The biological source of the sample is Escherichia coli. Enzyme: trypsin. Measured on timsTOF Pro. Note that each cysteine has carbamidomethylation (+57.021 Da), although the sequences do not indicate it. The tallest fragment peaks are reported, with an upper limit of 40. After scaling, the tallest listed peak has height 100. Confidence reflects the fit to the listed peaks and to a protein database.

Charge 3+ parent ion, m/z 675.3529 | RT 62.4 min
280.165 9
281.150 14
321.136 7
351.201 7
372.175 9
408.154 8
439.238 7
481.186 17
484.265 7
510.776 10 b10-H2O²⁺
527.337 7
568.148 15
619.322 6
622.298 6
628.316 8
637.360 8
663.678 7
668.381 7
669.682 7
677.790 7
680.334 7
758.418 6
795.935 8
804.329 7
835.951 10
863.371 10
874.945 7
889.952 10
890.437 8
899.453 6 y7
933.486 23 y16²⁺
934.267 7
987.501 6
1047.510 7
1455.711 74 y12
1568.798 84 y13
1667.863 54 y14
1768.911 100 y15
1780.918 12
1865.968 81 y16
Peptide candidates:
- GTPTVISRPESEFTAIYR [0.90]
Monoisotopic mass: 2023.0375 Da | Precursor error: -0.3 ppm | Share of listed intensity explained: 62% | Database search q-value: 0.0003 | From protein: Iron-sulfur cluster carrier protein (mrp, P0AF08) | Residues: 326-343 | Organism: Escherichia coli | Measured neutral mass: 2023.037 Da